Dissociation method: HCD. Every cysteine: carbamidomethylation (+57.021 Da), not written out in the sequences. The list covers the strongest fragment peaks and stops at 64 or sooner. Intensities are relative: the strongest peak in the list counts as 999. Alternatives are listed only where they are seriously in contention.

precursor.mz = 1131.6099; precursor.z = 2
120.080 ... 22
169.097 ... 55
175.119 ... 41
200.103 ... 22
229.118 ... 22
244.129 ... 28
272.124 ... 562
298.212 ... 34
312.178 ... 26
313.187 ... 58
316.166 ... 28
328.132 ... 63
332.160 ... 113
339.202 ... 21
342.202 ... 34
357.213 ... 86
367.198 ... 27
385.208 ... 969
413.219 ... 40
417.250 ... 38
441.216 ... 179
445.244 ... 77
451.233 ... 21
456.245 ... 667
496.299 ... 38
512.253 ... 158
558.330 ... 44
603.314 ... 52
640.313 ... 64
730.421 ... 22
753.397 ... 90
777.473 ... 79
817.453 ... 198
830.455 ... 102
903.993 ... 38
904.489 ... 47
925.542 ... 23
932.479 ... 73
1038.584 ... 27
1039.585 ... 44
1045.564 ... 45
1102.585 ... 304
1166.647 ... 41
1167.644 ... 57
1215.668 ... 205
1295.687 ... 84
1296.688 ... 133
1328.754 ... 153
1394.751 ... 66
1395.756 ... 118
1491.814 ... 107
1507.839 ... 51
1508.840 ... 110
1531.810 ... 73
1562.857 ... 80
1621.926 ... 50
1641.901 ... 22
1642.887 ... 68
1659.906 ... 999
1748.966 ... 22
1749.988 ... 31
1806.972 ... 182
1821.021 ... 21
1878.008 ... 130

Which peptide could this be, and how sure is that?
(carb)-DLLAFPAYLLGIDSGRLQEK
Assignment confidence: confident, 99%
Next best: none in contention

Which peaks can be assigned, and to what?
{"120.080": "imm. F", "169.097": "PA internal", "229.118": "ID internal", "244.129": "a2", "272.124": "b2", "298.212": "LLA internal", "316.166": "AFP internal", "332.160": "PAY internal", "357.213": "a3", "367.198": "b3-H2O", "385.208": "b3", "445.244": "PAYL internal", "456.245": "b4", "558.330": "PAYLL internal", "603.314": "b5", "730.421": "y6", "753.397": "b7-H2O", "817.453": "y7", "830.455": "y15++", "903.993": "y16++", "904.489": "y16++ isotope", "932.479": "y8", "1045.564": "y9", "1102.585": "y10", "1215.668": "y11", "1328.754": "y12", "1491.814": "y13", "1562.857": "y14", "1641.901": "y15-H2O", "1642.887": "y15-NH3", "1659.906": "y15", "1806.972": "y16", "1878.008": "y17"}

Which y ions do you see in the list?
y6, y7, y8, y9, y10, y11, y12, y13, y14, y15, y16 and y17.

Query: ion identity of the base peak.
m/z 1659.906 is y15: the last 15 residues (PAYLLGIDSGRLQEK), charge 1+.

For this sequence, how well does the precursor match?
The theoretical value, m/z 1131.6101, yields a relative error of -0.1 ppm.

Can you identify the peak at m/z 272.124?
m/z 272.124 = b2; the first 2 residues (DL), charge 1+.